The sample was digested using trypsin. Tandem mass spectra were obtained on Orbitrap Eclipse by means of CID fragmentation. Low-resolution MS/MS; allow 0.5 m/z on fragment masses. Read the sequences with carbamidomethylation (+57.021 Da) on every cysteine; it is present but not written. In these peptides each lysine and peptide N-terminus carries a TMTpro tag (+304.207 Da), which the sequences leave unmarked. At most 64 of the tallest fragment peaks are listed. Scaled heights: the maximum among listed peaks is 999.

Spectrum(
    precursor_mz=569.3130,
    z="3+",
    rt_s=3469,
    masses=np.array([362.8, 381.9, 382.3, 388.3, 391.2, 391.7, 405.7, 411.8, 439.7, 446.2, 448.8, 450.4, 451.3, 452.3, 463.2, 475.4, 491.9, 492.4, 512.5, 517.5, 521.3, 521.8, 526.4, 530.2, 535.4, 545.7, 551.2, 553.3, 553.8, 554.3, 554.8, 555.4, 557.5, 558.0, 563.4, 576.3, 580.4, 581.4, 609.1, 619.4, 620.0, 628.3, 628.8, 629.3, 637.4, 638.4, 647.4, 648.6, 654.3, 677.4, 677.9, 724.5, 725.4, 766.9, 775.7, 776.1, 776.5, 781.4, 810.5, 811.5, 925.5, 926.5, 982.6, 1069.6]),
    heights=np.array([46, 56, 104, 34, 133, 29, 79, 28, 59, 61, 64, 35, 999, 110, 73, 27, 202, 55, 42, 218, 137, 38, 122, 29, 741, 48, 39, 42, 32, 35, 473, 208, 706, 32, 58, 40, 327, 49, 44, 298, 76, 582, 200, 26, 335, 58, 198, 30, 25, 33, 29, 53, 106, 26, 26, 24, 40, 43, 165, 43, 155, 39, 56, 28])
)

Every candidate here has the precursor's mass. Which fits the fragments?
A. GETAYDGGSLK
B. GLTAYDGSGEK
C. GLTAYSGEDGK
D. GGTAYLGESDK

B, which is GLTAYDGSGEK. Matched b and y ions stand at 3 for A, 16 for B, 7 for C and 3 for D.

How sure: 99%
Assigned peaks: 451.3 y1 | 580.4 y2 | 637.4 y3 | 724.5 y4 | 781.4 y5 | 391.2 y5^2 | 448.8 y6^2 | 530.2 y7^2 | 475.4 b2 | 576.3 b3 | 647.4 b4 | 810.5 b5 | 405.7 b5^2 | 925.5 b6 | 982.6 b7 | 491.9 b7^2 | 1069.6 b8 | 535.4 b8^2 | 628.3 b10^2 | 382.3 y5-H2O^2 | 521.3 y7-H2O^2 | 526.4 b8-H2O^2 | 554.8 b9-H2O^2 | 619.4 y3-H2O or b10-H2O^2 | 452.3 y1 13C | 581.4 y2 13C | 638.4 y3 13C | 648.6 b4 13C | 811.5 b5 13C | 926.5 b6 13C